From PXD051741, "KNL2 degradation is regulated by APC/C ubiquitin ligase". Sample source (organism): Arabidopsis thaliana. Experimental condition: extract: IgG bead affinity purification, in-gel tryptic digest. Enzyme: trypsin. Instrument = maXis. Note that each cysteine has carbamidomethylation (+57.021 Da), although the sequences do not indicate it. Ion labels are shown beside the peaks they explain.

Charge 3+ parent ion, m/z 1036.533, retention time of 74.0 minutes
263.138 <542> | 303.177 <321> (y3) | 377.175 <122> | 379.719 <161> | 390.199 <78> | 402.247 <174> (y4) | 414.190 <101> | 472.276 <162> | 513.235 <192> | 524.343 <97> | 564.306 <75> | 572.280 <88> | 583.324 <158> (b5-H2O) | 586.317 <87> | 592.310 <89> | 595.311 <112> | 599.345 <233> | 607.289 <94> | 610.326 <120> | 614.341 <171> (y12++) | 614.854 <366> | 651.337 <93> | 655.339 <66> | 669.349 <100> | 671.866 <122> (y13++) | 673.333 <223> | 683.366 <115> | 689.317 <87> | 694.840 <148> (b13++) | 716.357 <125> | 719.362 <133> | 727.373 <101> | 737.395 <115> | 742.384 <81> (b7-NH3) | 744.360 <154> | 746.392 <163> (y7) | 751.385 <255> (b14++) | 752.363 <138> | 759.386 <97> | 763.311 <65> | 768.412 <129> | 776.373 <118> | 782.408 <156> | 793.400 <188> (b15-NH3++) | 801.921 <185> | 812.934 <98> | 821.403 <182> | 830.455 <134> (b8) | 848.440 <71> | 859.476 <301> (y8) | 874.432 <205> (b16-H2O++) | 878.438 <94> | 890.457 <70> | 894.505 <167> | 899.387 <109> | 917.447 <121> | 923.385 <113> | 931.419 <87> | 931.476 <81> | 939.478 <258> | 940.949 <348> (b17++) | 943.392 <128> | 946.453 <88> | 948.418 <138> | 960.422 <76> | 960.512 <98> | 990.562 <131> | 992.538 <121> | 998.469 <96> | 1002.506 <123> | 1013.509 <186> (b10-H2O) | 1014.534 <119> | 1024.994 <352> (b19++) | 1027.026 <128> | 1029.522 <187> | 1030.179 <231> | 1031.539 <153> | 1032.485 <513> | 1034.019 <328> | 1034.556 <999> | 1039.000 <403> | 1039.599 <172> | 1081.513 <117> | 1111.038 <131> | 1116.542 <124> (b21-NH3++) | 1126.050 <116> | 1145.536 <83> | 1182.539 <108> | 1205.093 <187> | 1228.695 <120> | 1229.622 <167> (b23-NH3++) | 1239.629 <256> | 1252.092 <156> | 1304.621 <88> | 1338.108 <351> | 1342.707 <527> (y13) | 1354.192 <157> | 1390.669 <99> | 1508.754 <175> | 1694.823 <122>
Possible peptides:
1. FDLKPSAASNDELLTYDPASIIICAVGAR - highly likely
Molecular formula: C137H219N35O45S; Calculated monoisotopic mass: 3106.5645 Da; Matched intensity: 24%; Cleavages seen: 10 of 28; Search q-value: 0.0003; Measured neutral mass: 3106.577 Da